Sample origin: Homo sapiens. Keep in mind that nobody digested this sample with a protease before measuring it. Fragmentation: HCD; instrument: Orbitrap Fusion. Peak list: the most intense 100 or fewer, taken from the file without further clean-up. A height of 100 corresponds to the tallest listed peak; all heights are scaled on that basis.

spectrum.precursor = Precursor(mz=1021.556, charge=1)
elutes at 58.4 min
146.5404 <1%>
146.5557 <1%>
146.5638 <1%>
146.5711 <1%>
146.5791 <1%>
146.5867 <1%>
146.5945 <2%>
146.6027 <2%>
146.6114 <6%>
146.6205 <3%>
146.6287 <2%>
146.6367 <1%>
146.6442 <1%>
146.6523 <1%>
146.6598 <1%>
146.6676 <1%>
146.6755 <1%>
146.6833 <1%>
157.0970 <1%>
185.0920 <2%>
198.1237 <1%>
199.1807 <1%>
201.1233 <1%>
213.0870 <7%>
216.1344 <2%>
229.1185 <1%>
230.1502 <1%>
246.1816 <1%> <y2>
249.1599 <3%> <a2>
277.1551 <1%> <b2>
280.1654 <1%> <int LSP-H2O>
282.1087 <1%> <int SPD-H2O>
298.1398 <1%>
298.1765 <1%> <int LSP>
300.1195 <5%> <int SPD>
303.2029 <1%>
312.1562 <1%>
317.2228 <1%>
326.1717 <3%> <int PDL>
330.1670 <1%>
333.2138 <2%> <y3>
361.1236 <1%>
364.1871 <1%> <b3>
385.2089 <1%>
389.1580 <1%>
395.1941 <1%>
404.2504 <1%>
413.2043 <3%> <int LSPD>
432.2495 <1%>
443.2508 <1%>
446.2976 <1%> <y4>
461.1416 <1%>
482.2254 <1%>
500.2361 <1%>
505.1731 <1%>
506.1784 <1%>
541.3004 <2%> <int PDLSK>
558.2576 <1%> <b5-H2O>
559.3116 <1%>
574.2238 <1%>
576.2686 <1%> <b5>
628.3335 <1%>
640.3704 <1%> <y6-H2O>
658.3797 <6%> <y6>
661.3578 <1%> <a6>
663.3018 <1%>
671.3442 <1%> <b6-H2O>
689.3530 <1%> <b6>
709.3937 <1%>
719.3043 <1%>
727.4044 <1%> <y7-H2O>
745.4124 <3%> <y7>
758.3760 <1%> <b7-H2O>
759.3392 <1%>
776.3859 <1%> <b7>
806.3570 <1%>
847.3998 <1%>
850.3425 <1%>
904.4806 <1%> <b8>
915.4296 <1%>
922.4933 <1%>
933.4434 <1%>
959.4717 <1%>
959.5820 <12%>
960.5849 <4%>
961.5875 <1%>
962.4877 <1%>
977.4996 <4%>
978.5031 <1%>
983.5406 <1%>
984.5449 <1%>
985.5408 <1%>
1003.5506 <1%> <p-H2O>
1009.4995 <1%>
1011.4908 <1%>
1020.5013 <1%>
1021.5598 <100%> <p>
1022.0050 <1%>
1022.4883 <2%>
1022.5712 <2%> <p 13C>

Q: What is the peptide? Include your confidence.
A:
* YLSPDLSKV (0.99)